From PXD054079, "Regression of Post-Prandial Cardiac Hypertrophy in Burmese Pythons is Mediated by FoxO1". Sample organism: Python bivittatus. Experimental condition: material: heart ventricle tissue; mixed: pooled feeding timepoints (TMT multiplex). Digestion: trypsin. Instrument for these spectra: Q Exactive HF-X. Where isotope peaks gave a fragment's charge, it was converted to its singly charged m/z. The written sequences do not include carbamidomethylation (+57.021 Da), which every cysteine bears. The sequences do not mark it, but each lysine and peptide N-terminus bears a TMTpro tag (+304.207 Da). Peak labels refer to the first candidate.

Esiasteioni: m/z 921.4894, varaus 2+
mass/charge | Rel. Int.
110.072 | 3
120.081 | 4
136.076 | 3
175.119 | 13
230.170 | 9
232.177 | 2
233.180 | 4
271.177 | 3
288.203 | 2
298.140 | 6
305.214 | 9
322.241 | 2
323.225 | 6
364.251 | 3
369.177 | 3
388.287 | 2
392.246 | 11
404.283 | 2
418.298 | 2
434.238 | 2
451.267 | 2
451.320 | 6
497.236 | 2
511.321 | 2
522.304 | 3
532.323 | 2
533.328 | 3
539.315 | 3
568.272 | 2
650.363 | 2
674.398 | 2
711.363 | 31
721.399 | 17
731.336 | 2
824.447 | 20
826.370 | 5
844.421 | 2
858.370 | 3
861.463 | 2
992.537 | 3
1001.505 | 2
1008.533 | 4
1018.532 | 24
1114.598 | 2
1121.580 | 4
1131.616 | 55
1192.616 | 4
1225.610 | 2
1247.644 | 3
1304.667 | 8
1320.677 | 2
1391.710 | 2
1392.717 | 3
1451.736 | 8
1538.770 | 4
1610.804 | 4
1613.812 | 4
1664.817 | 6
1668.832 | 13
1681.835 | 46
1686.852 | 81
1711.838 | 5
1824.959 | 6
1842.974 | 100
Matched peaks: 175.119 = y1+ +R, 288.203 = y2+ +I, 451.267 = y3+ +Y, 522.304 = y4+ +A, 650.363 = y5+ +Q, 721.399 = y6+ +A, 1018.532 = y9+ +PAE, 1131.616 = y10+ +L, 392.246 = b1+ +S, 539.315 = b2+ +F, 711.363 = b4+ +GD, 824.447 = b5+ +L, 992.537 = b7+ +PA, 1121.580 = b8+ +E, 1192.616 = b9+ +A, 1320.677 = b10+ +Q, 1391.710 = b11+ +A, 271.177 = y2-NH3+, 434.238 = y3-NH3+, 1001.505 = y9-NH3+, 1114.598 = y10-NH3+, 364.251 = a1+, 511.321 = a2+, 298.140 = int PAE, 369.177 = int PAEA, 497.236 = int PAEAQ, 568.272 = int PAEAQA, 120.081 = imm(F), 136.076 = imm(Y), 305.214 = tag ion, 1392.717 = b11+ 13C
Peptide call: SFGDLPAEAQAYIR, firm
Modifications: only the fixed ones
Calculated monoisotopic mass: 1840.9644 Da
Precursor mass error: -0.1 ppm
Bonds covered: 11 of 13
Organism: Python bivittatus
Measured neutral mass: 1840.964 Da
Stretches of unproven order: G3-D4, P6-A7